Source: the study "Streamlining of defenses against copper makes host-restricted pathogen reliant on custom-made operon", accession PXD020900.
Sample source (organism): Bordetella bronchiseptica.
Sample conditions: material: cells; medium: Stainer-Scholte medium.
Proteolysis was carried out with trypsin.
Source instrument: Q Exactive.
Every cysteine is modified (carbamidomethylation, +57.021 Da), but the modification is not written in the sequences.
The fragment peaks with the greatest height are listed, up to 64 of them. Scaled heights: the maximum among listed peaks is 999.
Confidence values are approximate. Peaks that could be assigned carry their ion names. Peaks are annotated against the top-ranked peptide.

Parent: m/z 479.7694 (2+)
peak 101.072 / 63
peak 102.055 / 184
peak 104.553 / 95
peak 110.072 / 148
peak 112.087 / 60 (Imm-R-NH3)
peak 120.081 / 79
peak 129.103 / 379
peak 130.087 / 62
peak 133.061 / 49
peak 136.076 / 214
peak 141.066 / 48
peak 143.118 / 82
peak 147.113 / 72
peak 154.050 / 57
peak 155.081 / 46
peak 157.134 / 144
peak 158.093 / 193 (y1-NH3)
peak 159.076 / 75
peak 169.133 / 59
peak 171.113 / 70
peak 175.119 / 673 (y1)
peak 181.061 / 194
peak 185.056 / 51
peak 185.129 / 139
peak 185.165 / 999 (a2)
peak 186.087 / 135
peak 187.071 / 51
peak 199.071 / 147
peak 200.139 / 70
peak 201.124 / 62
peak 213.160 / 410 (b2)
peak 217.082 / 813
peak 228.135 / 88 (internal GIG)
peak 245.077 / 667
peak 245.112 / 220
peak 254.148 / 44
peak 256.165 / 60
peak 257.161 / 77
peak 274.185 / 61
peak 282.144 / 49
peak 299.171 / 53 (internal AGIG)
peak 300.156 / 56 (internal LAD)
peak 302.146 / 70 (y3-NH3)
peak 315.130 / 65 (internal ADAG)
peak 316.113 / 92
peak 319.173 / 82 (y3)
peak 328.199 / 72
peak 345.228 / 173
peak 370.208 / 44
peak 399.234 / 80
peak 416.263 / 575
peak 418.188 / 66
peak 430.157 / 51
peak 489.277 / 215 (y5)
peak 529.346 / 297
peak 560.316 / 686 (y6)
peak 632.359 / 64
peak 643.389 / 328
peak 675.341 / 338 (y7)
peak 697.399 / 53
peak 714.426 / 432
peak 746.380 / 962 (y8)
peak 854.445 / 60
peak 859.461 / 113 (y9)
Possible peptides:
* VLADAGIGSR - 0.99
PTMs: none
Chemical formula: C40H71N13O14
Calculated mass: 957.5243 Da
Bond coverage: 7 of 9
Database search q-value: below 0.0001
Protein: Pseudouridine synthase (L490_3082, A0ABR4R904)
Protein positions: 116-125
Precursor neutral mass: 957.524 Da
Residues whose order the peaks leave open: G6-I7, G8-S9
Further peaks fit a co-eluting peptide: DEANIAAVR, charge 2, m/z 479.75; its peaks: b2 = 245.08, y2 = 274.19, b3 = 316.11, y3 = 345.23, y4 = 416.26, b4 = 430.16, y5 = 529.35, y6 = 643.39, y7 = 714.43